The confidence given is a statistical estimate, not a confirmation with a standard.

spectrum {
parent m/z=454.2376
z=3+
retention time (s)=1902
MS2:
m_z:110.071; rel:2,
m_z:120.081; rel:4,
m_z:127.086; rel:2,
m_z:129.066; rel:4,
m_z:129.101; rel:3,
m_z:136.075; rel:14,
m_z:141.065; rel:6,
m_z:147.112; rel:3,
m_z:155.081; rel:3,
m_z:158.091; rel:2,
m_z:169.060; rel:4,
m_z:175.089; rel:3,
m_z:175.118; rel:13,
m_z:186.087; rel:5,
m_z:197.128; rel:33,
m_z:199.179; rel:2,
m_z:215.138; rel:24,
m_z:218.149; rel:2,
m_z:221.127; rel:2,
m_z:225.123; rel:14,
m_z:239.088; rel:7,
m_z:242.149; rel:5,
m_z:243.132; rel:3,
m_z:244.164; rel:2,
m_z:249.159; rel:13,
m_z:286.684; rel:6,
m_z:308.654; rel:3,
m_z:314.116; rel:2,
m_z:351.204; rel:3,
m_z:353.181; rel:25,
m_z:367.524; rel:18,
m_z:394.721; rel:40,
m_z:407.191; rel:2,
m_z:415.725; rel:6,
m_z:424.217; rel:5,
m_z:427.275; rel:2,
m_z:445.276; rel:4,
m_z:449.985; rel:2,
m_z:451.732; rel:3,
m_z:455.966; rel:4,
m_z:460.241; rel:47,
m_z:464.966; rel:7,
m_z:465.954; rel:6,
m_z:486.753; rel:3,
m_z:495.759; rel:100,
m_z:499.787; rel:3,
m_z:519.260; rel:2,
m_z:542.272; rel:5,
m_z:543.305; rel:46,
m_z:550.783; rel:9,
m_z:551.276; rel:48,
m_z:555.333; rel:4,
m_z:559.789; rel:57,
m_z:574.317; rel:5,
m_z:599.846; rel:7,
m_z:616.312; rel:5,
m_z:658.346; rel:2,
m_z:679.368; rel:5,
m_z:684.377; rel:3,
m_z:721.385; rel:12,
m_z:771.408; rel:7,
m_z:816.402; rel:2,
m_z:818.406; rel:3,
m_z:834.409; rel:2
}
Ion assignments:
y(1)-NH3: 158.091
y(1): 175.118
a(2): 215.138
b(2)-H2O: 225.123
int(LQ): 242.149
b(2): 243.132
y(4)++: 286.684
y(5)++: 351.204
b(3)-H2O: 353.181
y(6)++: 394.721
b(4)-H2O: 424.217
y(3)-NH3: 427.275
y(7)-NH3++: 451.732
y(7)++: 460.241
y(8)-H2O++: 486.753
y(8)++: 495.759
y(9)-H2O++: 550.783
y(9)-NH3++: 551.276
y(4)-NH3: 555.333
y(9)++: 559.789
y(5)-NH3: 684.377
y(6)-NH3: 771.408
Putative peptide: ELQAMSEQLRR
Match probability: 0.99
Chemical formula: C55H97N19O19S
Error: -1.4 ppm
Precursor neutral mass: 1359.691 Da
Order not shown by the fragments: E1-L2, Q8-R10

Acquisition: Sample source (organism): Homo sapiens. The digest was prepared with trypsin. Fragmentation was carried out by HCD.